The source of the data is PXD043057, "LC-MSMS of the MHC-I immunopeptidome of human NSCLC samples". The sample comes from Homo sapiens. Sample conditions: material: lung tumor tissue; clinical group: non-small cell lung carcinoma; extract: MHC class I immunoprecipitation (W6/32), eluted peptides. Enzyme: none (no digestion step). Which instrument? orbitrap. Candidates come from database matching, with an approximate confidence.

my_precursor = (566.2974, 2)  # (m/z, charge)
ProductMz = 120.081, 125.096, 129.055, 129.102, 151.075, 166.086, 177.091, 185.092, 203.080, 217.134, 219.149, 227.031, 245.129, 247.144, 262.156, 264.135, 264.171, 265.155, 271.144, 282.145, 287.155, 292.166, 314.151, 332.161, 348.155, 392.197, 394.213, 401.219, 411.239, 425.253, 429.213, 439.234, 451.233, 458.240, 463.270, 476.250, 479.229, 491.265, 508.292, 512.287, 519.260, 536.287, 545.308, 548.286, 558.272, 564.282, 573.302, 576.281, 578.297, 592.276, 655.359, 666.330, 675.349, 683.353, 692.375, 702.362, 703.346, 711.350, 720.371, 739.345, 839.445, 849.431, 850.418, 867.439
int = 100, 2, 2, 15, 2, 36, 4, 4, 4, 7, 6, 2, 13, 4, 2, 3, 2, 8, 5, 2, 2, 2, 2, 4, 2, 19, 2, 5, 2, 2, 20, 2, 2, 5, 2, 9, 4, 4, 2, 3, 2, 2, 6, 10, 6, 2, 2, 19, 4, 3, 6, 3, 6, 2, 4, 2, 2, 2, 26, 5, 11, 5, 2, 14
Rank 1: KYPSPFFVF (prob. 99%)
PTMs: none; Chemical formula: C60H78N10O12; Protein: ATP-dependent RNA helicase A (DHX9, Q08211); Position in protein: 1037-1045
Fragment annotation: 120.081 immonium F | 166.086 y1 | 185.092 int PS | 217.134 int PF-CO | 245.129 int PF | 247.144 y2-H2O | 264.135 int PSP-H2O | 264.171 a2 | 265.155 y2 | 282.145 int PSP | 287.155 b5++ | 292.166 b2 | 314.151 int SPF-H2O | 332.161 int SPF | 348.155 int YPS | 392.197 int PFF | 394.213 y3-H2O | 429.213 int PSPF | 458.240 b4-H2O | 476.250 b4 | 479.229 int SPFF | 491.265 int PFFV | 545.308 a5 | 573.302 b5 | 576.281 int PSPFF | 675.349 int PSPFFV | 692.375 a6 | 702.362 b6-H2O | 703.346 b6-NH3 | 720.371 b6 | 839.445 a7 | 849.431 b7-H2O | 850.418 b7-NH3 | 867.439 b7